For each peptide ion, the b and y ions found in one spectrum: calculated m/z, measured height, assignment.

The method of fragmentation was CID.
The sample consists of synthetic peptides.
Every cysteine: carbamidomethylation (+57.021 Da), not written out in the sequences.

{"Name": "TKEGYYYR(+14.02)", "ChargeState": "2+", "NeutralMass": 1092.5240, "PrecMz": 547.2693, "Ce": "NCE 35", "data": {"189.135": [1, "y1"], "230.150": [18, "b2"], "352.198": [3, "y2"], "359.193": [15, "b3"], "416.214": [2, "b4"], "432.698": [1, "y6++"], "496.745": [12, "y7++"], "515.261": [12, "y3"], "579.277": [4, "b5"], "678.325": [6, "y4"], "735.346": [48, "y5"], "742.341": [2, "b6"], "864.389": [100, "y6"], "905.404": [2, "b7"]}}

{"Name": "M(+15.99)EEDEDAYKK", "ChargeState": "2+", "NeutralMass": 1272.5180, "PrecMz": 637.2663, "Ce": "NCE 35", "data": {"275.208": [15, "y2"], "277.085": [47, "b2"], "406.128": [45, "b3"], "434.706": [5, "y7++"], "438.271": [22, "y3"], "499.227": [16, "y8++"], "509.308": [54, "y4"], "521.155": [78, "b4"], "563.749": [16, "y9++"], "564.214": [2, "b9++"], "624.335": [36, "y5"], "650.197": [12, "b5"], "753.378": [100, "y6"], "765.224": [33, "b6"], "836.261": [4, "b7"], "868.405": [97, "y7"], "997.447": [92, "y8"], "999.325": [15, "b8"], "1127.420": [12, "b9"]}}

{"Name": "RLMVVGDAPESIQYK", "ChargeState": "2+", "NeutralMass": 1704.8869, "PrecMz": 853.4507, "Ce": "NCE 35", "data": {"310.176": [7, "y2"], "401.233": [1, "b3"], "421.731": [10, "b8++"], "438.235": [6, "y3"], "470.258": [1, "b9++"], "500.301": [5, "b4"], "551.319": [3, "y4"], "578.295": [3, "b11++"], "599.370": [9, "b5"], "634.837": [1, "b12++"], "638.351": [15, "y5"], "656.391": [3, "b6"], "698.866": [3, "b13++"], "718.858": [2, "y13++"], "767.393": [2, "y6"], "771.418": [100, "b7"], "780.398": [8, "b14++"], "842.455": [28, "b8"], "864.446": [12, "y7"], "935.483": [66, "y8"], "939.508": [1, "b9"], "1050.510": [2, "y9"], "1068.551": [25, "b10"], "1107.532": [6, "y10"], "1155.583": [12, "b11"], "1206.600": [4, "y11"], "1268.667": [30, "b12"], "1396.725": [39, "b13"], "1549.793": [2, "y14"], "1559.789": [11, "b14"]}}

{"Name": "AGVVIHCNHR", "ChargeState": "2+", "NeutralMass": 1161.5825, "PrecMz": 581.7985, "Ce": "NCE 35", "data": {"175.119": [5, "y1"], "228.134": [17, "b3"], "312.178": [10, "y2"], "327.203": [23, "b4"], "362.159": [18, "y5++"], "369.192": [2, "b7++"], "418.701": [32, "y6++"], "426.221": [11, "y3"], "440.287": [8, "b5"], "468.235": [34, "y7++"], "517.769": [11, "y8++"], "546.280": [10, "y9++"], "577.346": [7, "b6"], "586.251": [9, "y4"], "723.310": [100, "y5"], "737.376": [10, "b7"], "836.394": [48, "y6"], "851.419": [8, "b8"], "935.463": [4, "y7"], "988.478": [16, "b9"]}}

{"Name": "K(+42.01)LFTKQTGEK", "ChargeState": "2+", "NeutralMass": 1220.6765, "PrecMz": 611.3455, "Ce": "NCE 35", "data": {"276.155": [2, "y2"], "284.197": [19, "b2"], "333.177": [6, "y3"], "431.265": [22, "b3"], "434.225": [11, "y4"], "469.751": [12, "y8++"], "526.293": [8, "y9++"], "532.313": [5, "b4"], "538.293": [1, "b9++"], "562.283": [12, "y5"], "660.408": [3, "b5"], "690.378": [14, "y6"], "788.466": [8, "b6"], "791.426": [37, "y7"], "889.514": [7, "b7"], "938.494": [100, "y8"], "946.536": [7, "b8"], "1051.578": [7, "y9"], "1075.578": [20, "b9"]}}

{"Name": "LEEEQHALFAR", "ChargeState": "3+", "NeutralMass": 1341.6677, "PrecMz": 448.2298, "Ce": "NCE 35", "data": {"197.116": [1, "y3++"], "243.134": [14, "b2"], "357.706": [1, "y6++"], "372.177": [1, "b3"], "383.672": [2, "b6++"], "393.224": [3, "y3"], "419.190": [3, "b7++"], "421.735": [3, "y7++"], "486.257": [4, "y8++"], "506.309": [3, "y4"], "550.778": [100, "y9++"], "577.346": [3, "y5"], "615.299": [17, "y10++"]}}

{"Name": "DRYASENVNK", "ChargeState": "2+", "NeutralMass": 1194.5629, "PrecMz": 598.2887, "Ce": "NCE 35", "data": {"261.156": [6, "y2"], "272.135": [11, "b2"], "360.224": [9, "y3"], "435.199": [4, "b3"], "468.215": [17, "b8++"], "474.267": [15, "y4"], "506.236": [11, "b4"], "525.236": [6, "b9++"], "540.775": [100, "y9++"], "722.310": [7, "b6"], "761.379": [4, "y7"], "836.353": [10, "b7"], "924.442": [11, "y8"], "935.422": [22, "b8"], "1049.465": [17, "b9"]}}

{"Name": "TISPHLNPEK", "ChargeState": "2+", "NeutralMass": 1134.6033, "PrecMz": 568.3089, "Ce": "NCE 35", "data": {"215.139": [11, "b2"], "302.171": [11, "b3"], "369.201": [68, "y6++"], "373.208": [10, "y3"], "417.727": [29, "y7++"], "461.243": [100, "y8++"], "487.251": [9, "y4"], "517.785": [3, "y9++"], "600.335": [8, "y5"], "649.367": [4, "b6"], "737.394": [7, "y6"], "763.410": [9, "b7"], "834.447": [47, "y7"], "921.479": [66, "y8"], "989.505": [7, "b9"]}}

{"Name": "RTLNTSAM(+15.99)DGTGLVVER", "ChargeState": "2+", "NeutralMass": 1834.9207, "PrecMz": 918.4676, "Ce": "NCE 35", "data": {"830.473": [100, "y8"], "831.412": [11, "b16++"], "1006.462": [58, "b9"], "1661.816": [11, "b16"]}}

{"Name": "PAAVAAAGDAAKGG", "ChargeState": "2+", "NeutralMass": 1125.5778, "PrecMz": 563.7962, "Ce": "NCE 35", "data": {"169.097": [3, "b2"], "240.134": [13, "b3"], "261.156": [15, "y3"], "332.193": [8, "y4"], "339.203": [13, "b4"], "403.230": [10, "y5"], "410.240": [38, "b5"], "444.233": [3, "y11++"], "479.751": [3, "y12++"], "481.277": [54, "b6"], "497.769": [64, "b12++"], "515.270": [5, "y13++"], "518.257": [13, "y6"], "526.280": [100, "b13++"], "552.314": [51, "b7"], "575.278": [46, "y7"], "609.336": [10, "b8"], "646.315": [41, "y8"], "717.353": [46, "y9"], "724.362": [18, "b9"], "788.390": [36, "y10"], "795.400": [13, "b10"], "866.437": [64, "b11"], "887.458": [8, "y11"], "958.495": [13, "y12"], "994.532": [31, "b12"]}}

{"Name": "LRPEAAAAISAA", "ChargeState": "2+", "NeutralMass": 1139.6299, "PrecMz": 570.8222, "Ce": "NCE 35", "data": {"248.124": [21, "y3"], "270.192": [12, "b2"], "355.203": [6, "b7++"], "361.208": [12, "y4"], "390.722": [33, "b8++"], "432.245": [9, "y5"], "447.264": [100, "b9++"], "490.780": [97, "b10++"], "496.288": [21, "b4"], "503.282": [15, "y6"], "514.280": [6, "y11++"], "526.298": [76, "b11++"], "638.362": [9, "b6"], "709.399": [24, "b7"], "780.436": [58, "b8"], "871.452": [15, "y10"], "893.520": [91, "b9"], "980.552": [18, "b10"]}}

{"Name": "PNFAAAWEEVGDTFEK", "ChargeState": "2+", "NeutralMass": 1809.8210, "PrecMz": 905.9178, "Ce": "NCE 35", "data": {"276.155": [2, "y2"], "359.171": [17, "b3"], "423.224": [6, "y3"], "430.208": [12, "b4"], "501.246": [16, "b5"], "524.271": [22, "y4"], "527.240": [8, "y9++"], "572.283": [31, "b6"], "639.298": [18, "y5"], "696.320": [54, "y6"], "758.362": [30, "b7"], "795.388": [29, "y7"], "800.370": [4, "y14++"], "857.391": [2, "y15++"], "887.405": [20, "b8"], "924.431": [35, "y8"], "1016.447": [17, "b9"], "1053.474": [67, "y9"], "1115.516": [27, "b10"], "1172.537": [8, "b11"], "1239.553": [100, "y10"], "1287.564": [18, "b12"], "1310.590": [75, "y11"], "1381.627": [42, "y12"], "1388.612": [4, "b13"], "1452.664": [17, "y13"], "1535.680": [2, "b14"], "1599.733": [13, "y14"], "1664.723": [5, "b15"]}}